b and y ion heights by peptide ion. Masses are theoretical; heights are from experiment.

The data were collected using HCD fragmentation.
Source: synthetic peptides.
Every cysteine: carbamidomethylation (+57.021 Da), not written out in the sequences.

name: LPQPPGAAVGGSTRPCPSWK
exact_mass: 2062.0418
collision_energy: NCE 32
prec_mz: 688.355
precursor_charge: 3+
mz_values: [147.113, 211.144, 333.192, 339.203, 436.255, 517.277, 616.796, 666.330, 701.848, 732.404, 737.367, 765.878, 774.360, 814.404, 862.930, 865.936, 926.960, 1175.563, 1232.584, 1331.652, 1627.801]
intensity_values: [500, 900, 200, 800, 200, 300, 300, 300, 400, 100, 200, 600, 300, 3401, 10000, 200, 100, 200, 700, 200, 200]
ann: ["y1", "b2", "y2", "b3", "b4", "y4", "y11++", "y12++", "y13++", "b8", "y14++", "y15++", "y6", "y16++", "y17++", "b18++", "y18++", "y10", "y11", "y12", "y16"]

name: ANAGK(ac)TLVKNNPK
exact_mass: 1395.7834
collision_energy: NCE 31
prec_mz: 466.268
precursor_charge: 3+
mz_values: [147.113, 186.087, 244.166, 257.124, 300.677, 350.211, 358.208, 406.753, 457.277, 472.251, 542.330, 570.840, 600.346, 606.359, 663.380, 699.415, 812.499, 913.547, 1083.652, 1140.674]
intensity_values: [400, 5200, 2800, 500, 300, 500, 500, 400, 2200, 1600, 4099, 8101, 3701, 10000, 1500, 4199, 3000, 4399, 200, 100]
ann: ["y1", "b2", "y2", "b3", "y5++", "y6++", "y3", "y7++", "y8++", "y4", "y9++", "y10++", "y5", "y11++", "y12++", "y6", "y7", "y8", "y9", "y10"]

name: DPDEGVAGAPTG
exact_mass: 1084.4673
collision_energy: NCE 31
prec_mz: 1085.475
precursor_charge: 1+
mz_values: [177.087, 213.087, 274.140, 328.114, 345.177, 457.157, 473.235, 514.178, 613.246, 684.284, 741.305, 812.342]
intensity_values: [300, 3799, 10000, 2500, 1100, 3401, 1100, 7700, 9102, 5000, 6899, 9800]
ann: ["y2", "b2", "y3", "b3", "y4", "b4", "y6", "b5", "b6", "b7", "b8", "b9"]

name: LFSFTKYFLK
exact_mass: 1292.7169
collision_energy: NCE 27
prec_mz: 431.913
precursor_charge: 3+
mz_values: [147.113, 260.197, 261.160, 348.192, 400.239, 407.265, 473.773, 517.289, 570.329, 590.824, 698.424, 799.471, 887.466, 946.540, 1033.572, 1034.535]
intensity_values: [2500, 1100, 1100, 200, 800, 800, 2300, 10000, 1700, 9399, 1300, 3401, 700, 1400, 700, 900]
ann: ["y1", "y2", "b2", "b3", "y6++", "y3", "y7++", "y8++", "y4", "y9++", "y5", "y6", "b7", "y7", "y8", "b8"]